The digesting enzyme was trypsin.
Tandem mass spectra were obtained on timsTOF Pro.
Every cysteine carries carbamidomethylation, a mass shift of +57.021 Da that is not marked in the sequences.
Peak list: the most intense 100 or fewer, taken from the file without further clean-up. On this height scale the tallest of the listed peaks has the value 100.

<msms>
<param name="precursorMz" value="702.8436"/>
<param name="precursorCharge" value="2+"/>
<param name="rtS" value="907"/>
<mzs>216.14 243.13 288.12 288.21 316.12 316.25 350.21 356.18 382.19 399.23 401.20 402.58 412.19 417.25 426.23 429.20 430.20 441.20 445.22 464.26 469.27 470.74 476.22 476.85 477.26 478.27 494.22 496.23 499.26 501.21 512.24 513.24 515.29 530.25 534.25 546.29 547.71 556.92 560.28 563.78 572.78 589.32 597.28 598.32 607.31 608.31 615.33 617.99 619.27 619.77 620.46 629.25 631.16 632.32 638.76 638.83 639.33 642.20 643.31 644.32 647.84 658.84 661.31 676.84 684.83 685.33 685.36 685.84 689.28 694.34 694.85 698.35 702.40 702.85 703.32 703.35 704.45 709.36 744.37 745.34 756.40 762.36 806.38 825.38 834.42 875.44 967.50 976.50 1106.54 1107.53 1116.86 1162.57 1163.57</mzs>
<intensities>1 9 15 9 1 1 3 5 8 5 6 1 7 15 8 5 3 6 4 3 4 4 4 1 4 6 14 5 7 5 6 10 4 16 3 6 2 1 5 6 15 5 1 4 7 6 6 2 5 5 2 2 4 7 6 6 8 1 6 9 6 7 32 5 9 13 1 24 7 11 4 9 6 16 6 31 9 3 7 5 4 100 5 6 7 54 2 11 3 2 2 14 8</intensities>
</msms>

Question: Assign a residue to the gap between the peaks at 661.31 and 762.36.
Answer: The gap is 101.05, which matches threonine (T), residue mass 101.05.

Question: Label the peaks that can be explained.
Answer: y2 288.21, y3 417.25, y4 546.29, y5 661.31, y6 762.36, y7 875.44, y8 976.50, y10 1162.57, b2 243.13, b4 429.20, b5 530.25, b7 744.37, y3-H2O 399.23, y5-H2O 643.31, y6-NH3 745.34, y10-H2O²⁺ 572.78, b5-H2O 512.24, a4 401.20, parent-NH3²⁺ 694.34, parent²⁺ 702.85, internal GET 288.12, b4+i 430.20, y10+i 1163.57

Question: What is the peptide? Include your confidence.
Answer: ELGETLTDEELR (prob. 99%)

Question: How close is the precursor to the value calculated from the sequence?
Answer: The error is -3.8 ppm, given a calculated m/z of 702.8463.

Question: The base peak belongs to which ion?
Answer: At m/z 762.36: y6, corresponding to the last 6 residues (TDEELR), charge 1+.

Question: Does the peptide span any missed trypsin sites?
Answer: Zero missed sites.